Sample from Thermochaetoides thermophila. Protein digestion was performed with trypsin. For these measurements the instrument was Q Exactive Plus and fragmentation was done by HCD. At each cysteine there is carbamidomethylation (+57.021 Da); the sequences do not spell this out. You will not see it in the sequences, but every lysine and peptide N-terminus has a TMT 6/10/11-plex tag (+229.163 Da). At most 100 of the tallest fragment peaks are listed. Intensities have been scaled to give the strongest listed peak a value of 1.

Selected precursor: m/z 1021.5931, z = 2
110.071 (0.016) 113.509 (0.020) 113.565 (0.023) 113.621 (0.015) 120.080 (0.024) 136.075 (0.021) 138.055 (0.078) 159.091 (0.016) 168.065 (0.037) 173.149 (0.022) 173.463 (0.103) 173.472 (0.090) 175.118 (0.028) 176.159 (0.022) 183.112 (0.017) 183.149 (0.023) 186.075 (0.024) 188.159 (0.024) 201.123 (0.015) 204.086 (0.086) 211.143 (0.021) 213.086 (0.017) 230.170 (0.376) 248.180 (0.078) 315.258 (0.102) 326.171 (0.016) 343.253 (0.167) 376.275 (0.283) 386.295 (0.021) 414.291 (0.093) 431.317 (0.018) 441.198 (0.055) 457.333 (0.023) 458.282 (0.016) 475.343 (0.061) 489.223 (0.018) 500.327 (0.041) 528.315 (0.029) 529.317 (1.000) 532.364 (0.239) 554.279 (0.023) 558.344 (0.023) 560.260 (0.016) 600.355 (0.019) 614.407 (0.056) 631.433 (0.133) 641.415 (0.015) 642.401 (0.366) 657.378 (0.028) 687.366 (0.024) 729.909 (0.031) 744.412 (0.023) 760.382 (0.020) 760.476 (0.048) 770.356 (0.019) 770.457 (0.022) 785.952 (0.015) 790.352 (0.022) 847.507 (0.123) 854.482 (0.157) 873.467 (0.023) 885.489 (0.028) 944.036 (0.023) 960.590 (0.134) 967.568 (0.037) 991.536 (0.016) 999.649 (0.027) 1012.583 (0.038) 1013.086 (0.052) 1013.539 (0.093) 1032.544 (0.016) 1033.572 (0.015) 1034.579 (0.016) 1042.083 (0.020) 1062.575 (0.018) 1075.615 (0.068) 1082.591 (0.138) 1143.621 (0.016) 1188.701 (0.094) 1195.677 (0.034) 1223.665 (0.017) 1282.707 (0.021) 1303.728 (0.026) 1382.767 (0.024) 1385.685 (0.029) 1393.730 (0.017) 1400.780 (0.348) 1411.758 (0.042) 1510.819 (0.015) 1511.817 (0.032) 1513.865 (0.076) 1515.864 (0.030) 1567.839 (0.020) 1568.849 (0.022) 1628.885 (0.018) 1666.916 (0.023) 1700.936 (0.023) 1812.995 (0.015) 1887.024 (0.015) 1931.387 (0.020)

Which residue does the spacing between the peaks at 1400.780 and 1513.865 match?
A difference of 113.085 is observed; it matches leucine or isoleucine (L/I), residue mass 113.084.

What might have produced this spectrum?
IADIPDIDISEVGVK (very strong)

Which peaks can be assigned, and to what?
183.112 [internal IS-H2O], 183.149 [internal IP-CO], 201.123 [internal IS], 211.143 [internal IP], 213.086 [internal PD], 230.170 [cleaved tag], 315.258 [a1], 326.171 [internal DIP], 343.253 [b1], 376.275 [y1], 386.295 [a2], 414.291 [b2], 441.198 [internal DIPD], 457.333 [y2-H2O], 475.343 [y2], 529.317 [b3], 532.364 [y3], 554.279 [internal PDIDI], 614.407 [y4-NH3], 631.433 [y4], 642.401 [b4], 760.476 [y5], 847.507 [y6], 854.482 [b6], 960.590 [y7], 967.568 [b7], 1012.583 [parent-H2O++], 1013.086 [parent-NH3++], 1075.615 [y8], 1082.591 [b8], 1188.701 [y9], 1195.677 [b9], 1282.707 [b10], 1303.728 [y10], 1382.767 [y11-H2O], 1393.730 [b11-H2O], 1400.780 [y11], 1411.758 [b11], 1510.819 [b12], 1513.865 [y12], 1567.839 [b13], 1568.849 [b13 M+1], 1628.885 [y13], 1666.916 [b14]

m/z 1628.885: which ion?
The peak at m/z 1628.885 comes from y13, that is, the last 13 residues (DIPDIDISEVGVK), charge 1+.

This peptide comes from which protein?
Phosphoglucomutase (CTHT_0010310, G0S0K2, Chaetomium thermophilum), residues 156 to 170.